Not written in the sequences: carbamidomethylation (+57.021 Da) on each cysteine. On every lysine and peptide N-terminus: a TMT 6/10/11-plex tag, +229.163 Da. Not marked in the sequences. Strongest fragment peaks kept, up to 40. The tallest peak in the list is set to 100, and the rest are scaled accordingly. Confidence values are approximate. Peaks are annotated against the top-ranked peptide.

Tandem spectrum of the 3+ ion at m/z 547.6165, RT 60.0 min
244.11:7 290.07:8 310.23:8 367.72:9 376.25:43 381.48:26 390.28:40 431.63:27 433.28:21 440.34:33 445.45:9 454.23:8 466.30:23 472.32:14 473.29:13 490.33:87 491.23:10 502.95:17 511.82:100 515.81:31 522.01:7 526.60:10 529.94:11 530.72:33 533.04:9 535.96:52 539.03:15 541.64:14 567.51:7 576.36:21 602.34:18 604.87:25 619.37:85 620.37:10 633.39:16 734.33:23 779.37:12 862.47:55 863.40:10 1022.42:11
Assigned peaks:
310.23  y3^2+ or b3^2+
367.72  b4^2+
376.25  y1
390.28  y4^2+
431.63  b5^2+
445.45  y5-H2O^2+
454.23  y5^2+ or b2-H2O
472.32  b2
490.33  y2
491.23  y2 isotope
502.95  b6-H2O^2+ or y6-H2O^2+
511.82  y6^2+ or b6^2+
541.64  precursor-H2O^3+
567.51  b7-H2O^2+
576.36  b7^2+ or y7-H2O^2+
602.34  y3-NH3 or b3-NH3
619.37  y3 or b3
734.33  b4
779.37  y4
862.47  b5
863.40  b5 isotope
1022.42  y6 or b6
What it could be:
1. ELFDQCENK (prob. 99%)
Modifications: only the fixed ones
Molecular formula: C65[13C]8H115N15[15N]2O23S
Monoisotopic mass: 1639.8282 Da
Error: -0.3 ppm
Intensity explained: 64%
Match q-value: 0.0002
Observed mass: 1639.828 Da
Residues whose order the peaks leave open: E1-L2, F3-D4, C6-E7

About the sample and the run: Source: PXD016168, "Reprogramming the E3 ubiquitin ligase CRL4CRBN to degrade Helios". Source species: Homo sapiens. Recorded for this sample: run type: fraction series; strain: Jurkat; material: cells; health: T-cell acute lymphoblastic leukemia cell line; time: 4 hours; tmt channels: vehicle (DMSO) x3, ALV1 1 µM, ALV2 1 µM; fraction: 1. Protein digestion was performed with trypsin. Acquisition: CID on Orbitrap Fusion Lumos. Fragment tolerance: 0.5 m/z.